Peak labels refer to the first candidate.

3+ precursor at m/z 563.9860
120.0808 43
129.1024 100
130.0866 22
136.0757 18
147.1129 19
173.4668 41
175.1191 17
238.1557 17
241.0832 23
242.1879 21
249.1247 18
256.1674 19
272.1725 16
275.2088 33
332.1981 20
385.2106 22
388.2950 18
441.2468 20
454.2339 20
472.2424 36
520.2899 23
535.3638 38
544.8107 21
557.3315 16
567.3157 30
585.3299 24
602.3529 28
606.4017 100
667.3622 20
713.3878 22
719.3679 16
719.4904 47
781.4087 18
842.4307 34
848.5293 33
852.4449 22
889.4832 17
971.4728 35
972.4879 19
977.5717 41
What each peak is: 147.1129 -> y1 +K, 275.2088 -> y2 +K, 388.2950 -> y3 +L, 535.3638 -> y4 +F, 606.4017 -> y5 +A, 719.4904 -> y6 +I, 848.5293 -> y7 +E, 977.5717 -> y8 +E, 256.1674 -> b2 +(fo)-KV, 385.2106 -> b3 +E, 472.2424 -> b4 +S, 585.3299 -> b5 +L, 713.3878 -> b6 +Q, 842.4307 -> b7 +E, 971.4728 -> b8 +E, 130.0866 -> y1-NH3, 544.8107 -> y9-NH3++, 238.1557 -> b2-H2O, 454.2339 -> b4-H2O, 567.3157 -> b5-H2O, 129.1024 -> a1, 557.3315 -> a5, 242.1879 -> int LK, 332.1981 -> int IAF, 120.0808 -> immonium F
Likeliest peptide: (fo)-KVESLQEEIAFLKK - highly likely, 85%
Molecular formula: C77H128N18O24
Calculated monoisotopic mass: 1688.9349 Da
Matched intensity: 73%
Cleavages seen: 12 of 13
Source protein: Vimentin (VIM, P08670)
Residues: 223-236
Observed mass: 1688.936 Da
Order not fixed by the main ion series: K1-V2

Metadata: Taxon: Homo sapiens. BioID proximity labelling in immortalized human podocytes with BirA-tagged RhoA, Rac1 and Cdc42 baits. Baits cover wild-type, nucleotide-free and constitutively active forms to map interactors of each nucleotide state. Digested with trypsin. Instrument for these spectra: Orbitrap Fusion.